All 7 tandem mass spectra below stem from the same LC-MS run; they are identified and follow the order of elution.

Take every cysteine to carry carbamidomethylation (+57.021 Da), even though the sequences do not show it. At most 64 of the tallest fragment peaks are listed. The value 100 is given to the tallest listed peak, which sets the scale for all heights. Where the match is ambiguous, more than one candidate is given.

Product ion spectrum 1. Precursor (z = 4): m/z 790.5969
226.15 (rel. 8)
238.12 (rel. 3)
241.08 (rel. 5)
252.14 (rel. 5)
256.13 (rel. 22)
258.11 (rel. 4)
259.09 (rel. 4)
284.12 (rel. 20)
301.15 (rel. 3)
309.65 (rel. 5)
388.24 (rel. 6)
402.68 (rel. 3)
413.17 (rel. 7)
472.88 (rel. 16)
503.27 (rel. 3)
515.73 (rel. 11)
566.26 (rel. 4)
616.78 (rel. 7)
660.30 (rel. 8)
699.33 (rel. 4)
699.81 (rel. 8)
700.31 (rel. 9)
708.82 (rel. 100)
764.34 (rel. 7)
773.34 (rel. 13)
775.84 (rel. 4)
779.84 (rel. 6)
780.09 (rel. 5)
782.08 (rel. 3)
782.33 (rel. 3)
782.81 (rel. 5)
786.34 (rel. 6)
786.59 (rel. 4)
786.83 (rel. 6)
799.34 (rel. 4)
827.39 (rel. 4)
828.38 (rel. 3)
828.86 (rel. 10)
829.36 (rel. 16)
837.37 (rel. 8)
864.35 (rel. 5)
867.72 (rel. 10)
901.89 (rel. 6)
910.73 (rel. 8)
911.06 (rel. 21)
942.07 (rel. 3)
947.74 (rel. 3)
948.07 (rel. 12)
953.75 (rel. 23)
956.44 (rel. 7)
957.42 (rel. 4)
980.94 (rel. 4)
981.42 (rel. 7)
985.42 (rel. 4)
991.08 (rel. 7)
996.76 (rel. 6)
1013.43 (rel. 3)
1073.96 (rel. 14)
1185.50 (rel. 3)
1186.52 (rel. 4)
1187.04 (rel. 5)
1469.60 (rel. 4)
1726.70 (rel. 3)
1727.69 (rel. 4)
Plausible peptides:
* (carb)-KEEEDNPKGEGTEQEPSTTPEADDDGRR - 99%
Explained intensity: 75% | Organism: Homo sapiens
Peaks accounted for:
| m/z | ion |
|---|---|
| 708.82 | y13++ |
| 953.75 | y26+++ |
| 911.06 | y25+++ isotope |
| 284.12 | b2-NH3 |
| 472.88 | y13+++ |
| 829.36 | y23+++ |
| 1073.96 | y20++ |
| 773.34 | y14++ |
| 515.73 | y9++ |
| 867.72 | y24+++ |
| 828.86 | y15-NH3++ |
| 700.31 | y13-NH3++ |
| 226.15 | int(PK) |
| 660.30 | y12++ |
| 699.81 | y13-H2O++ |
| 910.73 | y25+++ |
| 837.37 | y15++ |
| 413.17 | b3-NH3 |
| 764.34 | y14-H2O++ |
| 616.78 | y11++ |
| 786.34 | parent-NH3++++ |
| 996.76 | y27+++ |
| 388.24 | y3 |
| 901.89 | y16++ |
| 309.65 | y5++ |
| 252.14 | y4++ |
| 241.08 | int(EE-H2O) |
| 980.94 | y18++ |
| 259.09 | int(EE) |
| 799.34 | b14-NH3++ |
| 258.11 | int(EQ) |
| 1469.60 | b13-NH3 |
| 566.26 | y10++ |
| 786.59 | parent-NH3++++ isotope |
| 1727.69 | b15-NH3 isotope |
| 402.68 | y7++ |
| 301.15 | b2 |
| 1013.43 | y9-NH3 |
| 1726.70 | b15-NH3 |
| 503.27 | y4 |

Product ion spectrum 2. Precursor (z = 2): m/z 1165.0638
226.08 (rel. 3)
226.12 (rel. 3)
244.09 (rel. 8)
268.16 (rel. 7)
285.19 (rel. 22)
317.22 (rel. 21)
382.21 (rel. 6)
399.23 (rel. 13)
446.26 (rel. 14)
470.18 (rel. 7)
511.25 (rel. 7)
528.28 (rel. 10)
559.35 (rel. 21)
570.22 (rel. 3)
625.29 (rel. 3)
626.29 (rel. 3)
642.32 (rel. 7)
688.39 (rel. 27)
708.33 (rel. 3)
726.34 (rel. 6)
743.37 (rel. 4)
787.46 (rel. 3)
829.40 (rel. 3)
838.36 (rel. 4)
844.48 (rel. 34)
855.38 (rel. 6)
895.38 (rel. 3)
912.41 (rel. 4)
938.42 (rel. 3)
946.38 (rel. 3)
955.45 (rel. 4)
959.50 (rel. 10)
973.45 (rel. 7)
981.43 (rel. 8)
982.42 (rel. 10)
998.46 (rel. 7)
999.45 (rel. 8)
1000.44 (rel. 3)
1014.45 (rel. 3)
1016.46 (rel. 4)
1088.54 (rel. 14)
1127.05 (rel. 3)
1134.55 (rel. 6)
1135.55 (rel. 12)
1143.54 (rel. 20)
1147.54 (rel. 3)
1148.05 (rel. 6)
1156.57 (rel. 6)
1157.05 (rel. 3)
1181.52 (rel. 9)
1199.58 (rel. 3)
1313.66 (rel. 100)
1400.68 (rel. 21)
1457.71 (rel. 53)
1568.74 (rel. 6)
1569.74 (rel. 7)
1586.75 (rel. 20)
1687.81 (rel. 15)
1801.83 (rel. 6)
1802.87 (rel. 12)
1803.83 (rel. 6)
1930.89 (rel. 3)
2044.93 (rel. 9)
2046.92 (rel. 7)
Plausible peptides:
* (carb)-IKNENTEGSPQEDGVELEGLK - 90%
* IK(carb)NENTEGSPQEDGVELEGLK - 10%
Positional isomers that this scan does not fully resolve.
Explained intensity: 77% | Organism: Homo sapiens
Peaks accounted for (first sequence):
| m/z | ion |
|---|---|
| 1313.66 | y12 |
| 1457.71 | y14 |
| 844.48 | y8 |
| 688.39 | y6 |
| 285.19 | b2 |
| 559.35 | y5 |
| 1400.68 | y13 |
| 317.22 | y3 |
| 1586.75 | y15 |
| 1687.81 | y16 |
| 446.26 | y4 |
| 1088.54 | y10 |
| 399.23 | b3 |
| 959.50 | y9 |
| 528.28 | b4 |
| 2044.93 | y19 |
| 244.09 | int(NE) |
| 268.16 | b2-NH3 |
| 998.46 | b9-H2O |
| 1569.74 | y15-NH3 |
| 470.18 | int(PQED) |
| 511.25 | b4-NH3 |
| 642.32 | b5 |
| 1568.74 | y15-H2O |
| 726.34 | b6-NH3 |
| 382.21 | b3-NH3 |
| 1801.83 | y17 |
| 855.38 | b7-NH3 |
| 912.41 | b8-NH3 |
| 743.37 | b6 |
| 1016.46 | b9 |
| 226.08 | int(NE-H2O) |
| 1930.89 | y18 |
| 625.29 | b5-NH3 |
| 1014.45 | y19-NH3++ |
| 787.46 | y7 |
| 226.12 | int(PQ) |
| 1199.58 | y11-NH3 |

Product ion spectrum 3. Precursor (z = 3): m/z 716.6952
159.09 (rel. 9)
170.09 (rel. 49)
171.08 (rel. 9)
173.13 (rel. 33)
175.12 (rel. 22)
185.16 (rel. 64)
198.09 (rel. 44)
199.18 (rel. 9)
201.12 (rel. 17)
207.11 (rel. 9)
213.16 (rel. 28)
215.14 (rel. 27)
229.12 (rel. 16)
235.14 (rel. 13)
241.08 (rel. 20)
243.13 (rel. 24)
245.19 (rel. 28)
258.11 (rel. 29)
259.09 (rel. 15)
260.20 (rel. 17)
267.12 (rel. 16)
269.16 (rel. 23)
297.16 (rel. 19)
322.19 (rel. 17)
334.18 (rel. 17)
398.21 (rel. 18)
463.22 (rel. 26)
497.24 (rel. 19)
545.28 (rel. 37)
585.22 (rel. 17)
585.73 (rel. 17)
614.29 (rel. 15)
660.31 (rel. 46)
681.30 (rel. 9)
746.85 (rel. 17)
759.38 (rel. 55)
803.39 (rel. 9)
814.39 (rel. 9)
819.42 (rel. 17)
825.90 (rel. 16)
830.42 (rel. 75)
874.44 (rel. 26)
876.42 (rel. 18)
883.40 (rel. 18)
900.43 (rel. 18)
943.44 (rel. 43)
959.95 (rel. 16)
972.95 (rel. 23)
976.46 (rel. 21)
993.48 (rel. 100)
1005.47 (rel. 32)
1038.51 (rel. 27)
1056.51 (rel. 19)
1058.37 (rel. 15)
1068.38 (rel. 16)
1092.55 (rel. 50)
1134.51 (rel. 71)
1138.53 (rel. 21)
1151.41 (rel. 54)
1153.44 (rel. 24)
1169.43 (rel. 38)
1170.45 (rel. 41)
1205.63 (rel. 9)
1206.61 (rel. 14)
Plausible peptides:
* (carb)-IVKDGEEEIVYAVDFNHK - 99%
Explained intensity: 34% | Organism: Homo sapiens
Peaks accounted for:
| m/z | ion |
|---|---|
| 993.48 | y8 |
| 830.42 | y7 |
| 759.38 | y6 |
| 1092.55 | y9 |
| 660.31 | y5 |
| 943.44 | b8 |
| 545.28 | y4 |
| 1038.51 | b9-H2O |
| 463.22 | b8-H2O++ |
| 976.46 | y8-NH3 |
| 1056.51 | b9 |
| 497.24 | y8++ |
| 398.21 | y3 |
| 334.18 | b6-H2O++ |
| 814.39 | b7 |
| 1205.63 | y10 |

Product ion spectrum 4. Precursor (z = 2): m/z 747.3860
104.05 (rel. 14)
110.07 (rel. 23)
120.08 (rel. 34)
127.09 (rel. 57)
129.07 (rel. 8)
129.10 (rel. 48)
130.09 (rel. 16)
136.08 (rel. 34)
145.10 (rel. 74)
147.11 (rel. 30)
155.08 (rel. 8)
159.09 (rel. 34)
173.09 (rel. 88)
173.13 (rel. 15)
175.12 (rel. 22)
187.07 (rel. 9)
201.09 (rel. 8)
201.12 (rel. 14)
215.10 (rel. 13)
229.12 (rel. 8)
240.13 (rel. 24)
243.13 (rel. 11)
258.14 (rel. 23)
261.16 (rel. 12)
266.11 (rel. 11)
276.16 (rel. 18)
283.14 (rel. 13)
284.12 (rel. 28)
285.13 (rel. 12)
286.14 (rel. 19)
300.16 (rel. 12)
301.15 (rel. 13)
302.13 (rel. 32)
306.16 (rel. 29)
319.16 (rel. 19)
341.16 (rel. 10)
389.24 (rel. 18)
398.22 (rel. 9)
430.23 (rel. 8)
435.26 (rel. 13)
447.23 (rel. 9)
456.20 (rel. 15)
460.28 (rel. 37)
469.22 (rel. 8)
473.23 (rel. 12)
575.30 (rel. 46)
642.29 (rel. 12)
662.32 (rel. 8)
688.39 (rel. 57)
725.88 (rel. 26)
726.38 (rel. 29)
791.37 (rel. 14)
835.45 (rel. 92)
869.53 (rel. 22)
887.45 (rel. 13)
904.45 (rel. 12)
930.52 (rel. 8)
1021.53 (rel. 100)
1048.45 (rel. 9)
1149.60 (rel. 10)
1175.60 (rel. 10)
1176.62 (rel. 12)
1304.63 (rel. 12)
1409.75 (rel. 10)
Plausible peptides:
* TAEK(carb)WFLDALEK - 99%
Explained intensity: 64% | Organism: Homo sapiens
Peaks accounted for:
| m/z | ion |
|---|---|
| 1021.53 | y8 |
| 835.45 | y7 |
| 173.09 | b2 |
| 145.10 | a2 |
| 688.39 | y6 |
| 129.10 | y1-H2O |
| 575.30 | y5 |
| 460.28 | y4 |
| 120.08 | imm F |
| 159.09 | imm W |
| 302.13 | b3 |
| 147.11 | y1 |
| 284.12 | b3-H2O |
| 258.14 | y2-H2O |
| 389.24 | y3 |
| 276.16 | y2 |
| 130.09 | y1-NH3 |
| 456.20 | b4-NH3 |
| 201.12 | int(LD-CO) |
| 301.15 | int(EK(carb)) |
| 283.14 | int(EK(carb)-H2O) |
| 473.23 | b4 |
| 300.16 | int(LDA) |
| 642.29 | b5-NH3 |
| 261.16 | int(FL) |
| 243.13 | int(LE) |
| 1175.60 | y9-NH3 |
| 187.07 | int(DA) |
| 447.23 | int(FLDA) |
| 201.09 | int(AE) |
| 229.12 | int(LD) |
| 155.08 | b2-H2O |

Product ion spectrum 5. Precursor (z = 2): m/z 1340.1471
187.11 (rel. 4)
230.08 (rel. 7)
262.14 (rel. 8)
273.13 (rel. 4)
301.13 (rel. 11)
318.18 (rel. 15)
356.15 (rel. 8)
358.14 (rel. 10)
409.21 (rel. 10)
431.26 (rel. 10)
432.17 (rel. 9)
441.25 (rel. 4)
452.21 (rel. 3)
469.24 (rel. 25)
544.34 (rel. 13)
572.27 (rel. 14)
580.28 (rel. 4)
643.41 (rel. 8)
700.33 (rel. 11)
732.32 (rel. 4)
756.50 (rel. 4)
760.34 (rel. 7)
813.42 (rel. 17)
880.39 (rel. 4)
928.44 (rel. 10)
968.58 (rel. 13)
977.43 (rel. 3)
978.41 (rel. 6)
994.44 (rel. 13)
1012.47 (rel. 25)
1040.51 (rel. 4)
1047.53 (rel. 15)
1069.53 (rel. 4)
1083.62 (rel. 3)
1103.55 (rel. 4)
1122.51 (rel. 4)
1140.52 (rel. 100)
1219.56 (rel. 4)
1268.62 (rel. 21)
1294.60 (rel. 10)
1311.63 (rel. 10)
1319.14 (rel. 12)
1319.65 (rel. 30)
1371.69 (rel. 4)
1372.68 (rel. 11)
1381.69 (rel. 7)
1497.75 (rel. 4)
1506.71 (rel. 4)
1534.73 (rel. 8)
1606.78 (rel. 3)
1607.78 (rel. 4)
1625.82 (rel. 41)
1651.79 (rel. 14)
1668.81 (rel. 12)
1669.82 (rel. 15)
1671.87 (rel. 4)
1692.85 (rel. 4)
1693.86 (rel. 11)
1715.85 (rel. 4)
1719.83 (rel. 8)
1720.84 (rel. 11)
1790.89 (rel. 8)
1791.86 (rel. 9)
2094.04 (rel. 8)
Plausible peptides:
* (ac)-SVNDQPSGNLPFLKPDDIQYFDK - 99%
Explained intensity: 45% | Organism: Homo sapiens
Peaks accounted for:
| m/z | ion |
|---|---|
| 1140.52 | y9 |
| 1625.82 | y13 |
| 469.24 | int(PSGNL) |
| 1268.62 | y10 |
| 813.42 | y6 |
| 1047.53 | y18++ |
| 572.27 | y4 |
| 700.33 | y5 |
| 409.21 | y3 |
| 358.14 | int(NDQ) |
| 928.44 | y7 |
| 262.14 | y2 |
| 356.15 | int(PSGN) |
| 2094.04 | y18 |
| 1381.69 | y11 |
| 1122.51 | y9-H2O |
| 732.32 | int(PDDIQY) |

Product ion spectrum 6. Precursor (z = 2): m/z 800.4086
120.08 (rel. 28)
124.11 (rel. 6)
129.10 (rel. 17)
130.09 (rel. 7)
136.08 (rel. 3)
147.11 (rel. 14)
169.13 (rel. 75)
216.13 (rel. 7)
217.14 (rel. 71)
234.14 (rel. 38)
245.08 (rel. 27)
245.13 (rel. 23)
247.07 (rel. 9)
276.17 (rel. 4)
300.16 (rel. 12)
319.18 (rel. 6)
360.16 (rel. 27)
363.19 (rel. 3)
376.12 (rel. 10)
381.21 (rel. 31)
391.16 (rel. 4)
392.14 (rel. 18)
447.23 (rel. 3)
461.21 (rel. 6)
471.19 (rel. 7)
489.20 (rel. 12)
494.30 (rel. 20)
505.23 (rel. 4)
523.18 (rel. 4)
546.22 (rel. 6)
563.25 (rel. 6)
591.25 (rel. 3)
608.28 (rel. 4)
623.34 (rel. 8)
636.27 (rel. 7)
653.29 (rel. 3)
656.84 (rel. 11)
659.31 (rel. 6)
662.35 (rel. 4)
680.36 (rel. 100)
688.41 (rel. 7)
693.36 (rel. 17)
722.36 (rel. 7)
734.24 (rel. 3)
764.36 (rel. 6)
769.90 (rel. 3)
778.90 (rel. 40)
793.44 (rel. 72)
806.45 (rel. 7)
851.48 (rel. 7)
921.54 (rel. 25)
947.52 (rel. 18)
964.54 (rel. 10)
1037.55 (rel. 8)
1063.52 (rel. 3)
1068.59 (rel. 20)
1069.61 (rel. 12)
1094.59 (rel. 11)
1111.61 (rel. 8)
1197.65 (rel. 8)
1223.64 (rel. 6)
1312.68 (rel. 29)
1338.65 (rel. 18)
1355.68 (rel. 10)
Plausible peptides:
* LMDEFK(carb)IGELFSK - 95%
Explained intensity: 67% | Organism: Homo sapiens
Peaks accounted for:
| m/z | ion |
|---|---|
| 680.36 | y6 |
| 793.44 | y7 |
| 217.14 | a2 |
| 234.14 | y2 |
| 381.21 | y3 |
| 120.08 | imm F |
| 245.08 | int(DE) |
| 360.16 | b3 |
| 245.13 | b2 |
| 494.30 | y4 |
| 392.14 | int(DEF) |
| 1338.65 | y11-NH3 |
| 947.52 | y8-NH3 |
| 129.10 | y1-H2O |
| 147.11 | y1 |
| 300.16 | int(IGE) |
| 489.20 | b4 |
| 1094.59 | y9-NH3 |
| 964.54 | y8 |
| 376.12 | int(MDE) |
| 1355.68 | y11 |
| 247.07 | int(MD) |
| 1111.61 | y9 |
| 623.34 | y5 |
| 216.13 | y2-H2O |
| 636.27 | b5 |
| 471.19 | b4-H2O |
| 130.09 | y1-NH3 |
| 461.21 | a4 |
| 1223.64 | y10-NH3 |
| 319.18 | int(FK(carb)) |
| 563.25 | int(DEFK(carb)) |
| 662.35 | y6-H2O |
| 523.18 | int(MDEF) |
| 447.23 | int(GELF) |

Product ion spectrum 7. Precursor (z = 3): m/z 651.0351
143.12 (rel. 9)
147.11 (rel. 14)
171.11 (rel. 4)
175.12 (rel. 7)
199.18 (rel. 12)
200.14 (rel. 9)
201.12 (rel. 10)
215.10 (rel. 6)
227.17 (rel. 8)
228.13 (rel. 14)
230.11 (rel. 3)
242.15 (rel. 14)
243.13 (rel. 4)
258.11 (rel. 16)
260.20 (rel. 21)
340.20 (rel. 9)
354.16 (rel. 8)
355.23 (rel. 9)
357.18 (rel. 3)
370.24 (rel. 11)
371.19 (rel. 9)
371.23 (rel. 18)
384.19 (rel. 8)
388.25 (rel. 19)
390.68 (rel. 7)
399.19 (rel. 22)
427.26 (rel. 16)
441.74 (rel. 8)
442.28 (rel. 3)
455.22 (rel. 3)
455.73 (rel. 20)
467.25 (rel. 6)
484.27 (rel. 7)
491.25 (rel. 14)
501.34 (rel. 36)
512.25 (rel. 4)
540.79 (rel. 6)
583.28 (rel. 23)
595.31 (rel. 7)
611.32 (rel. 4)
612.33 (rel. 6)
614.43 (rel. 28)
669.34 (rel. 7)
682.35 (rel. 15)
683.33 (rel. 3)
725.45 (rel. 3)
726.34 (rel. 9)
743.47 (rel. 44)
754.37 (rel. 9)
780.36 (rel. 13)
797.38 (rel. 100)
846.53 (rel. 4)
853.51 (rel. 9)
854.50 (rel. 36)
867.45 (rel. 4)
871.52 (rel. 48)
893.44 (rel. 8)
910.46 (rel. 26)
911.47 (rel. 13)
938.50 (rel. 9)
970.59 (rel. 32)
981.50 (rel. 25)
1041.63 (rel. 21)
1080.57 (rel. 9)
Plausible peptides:
* (carb)-APKDQVDIAVQELLQLK - 99%
Explained intensity: 87% | Organism: Homo sapiens
Peaks accounted for:
| m/z | ion |
|---|---|
| 797.38 | b7 |
| 871.52 | y7 |
| 743.47 | y6 |
| 501.34 | y4 |
| 854.50 | y7-NH3 |
| 970.59 | y8 |
| 614.43 | y5 |
| 910.46 | b8 |
| 981.50 | b9 |
| 583.28 | b5 |
| 399.19 | b7++ |
| 260.20 | y2 |
| 1041.63 | y9 |
| 455.73 | b8++ |
| 388.25 | y3 |
| 371.23 | y3-NH3 |
| 258.11 | int(QE) |
| 427.26 | y7-H2O++ |
| 682.35 | b6 |
| 491.25 | b9++ |
| 228.13 | int(QV) |
| 242.15 | int(LQ) |
| 147.11 | y1 |
| 780.36 | b7-NH3 |
| 199.18 | int(LL-CO) |
| 370.24 | y3-H2O |
| 340.20 | b3 |
| 853.51 | y7-H2O |
| 200.14 | int(QV-CO) |
| 371.19 | int(QEL) |
| 355.23 | int(LLQ) |
| 143.12 | int(AV-CO) |
| 1080.57 | b10 |
| 227.17 | int(LL) |
| 893.44 | b8-NH3 |
| 669.34 | b12++ |
| 484.27 | int(QELL) |
| 390.68 | b7-NH3++ |
| 215.10 | int(VD) |
| 540.79 | b10++ |
| 243.13 | int(EL) |
| 171.11 | int(AV) |
| 725.45 | y6-H2O |
| 230.11 | int(QE-CO) |
| 357.18 | int(VQE) |
| 455.22 | b4 |
| 683.33 | int(PKDQVD) |

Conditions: This sample is of Homo sapiens origin. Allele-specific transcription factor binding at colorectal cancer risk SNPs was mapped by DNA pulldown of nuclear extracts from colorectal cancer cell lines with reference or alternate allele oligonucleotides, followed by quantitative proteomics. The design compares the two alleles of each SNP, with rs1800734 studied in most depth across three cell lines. Experimental condition: strain: LoVo. Proteolysis was carried out with trypsin. The experiment used HCD for fragmentation.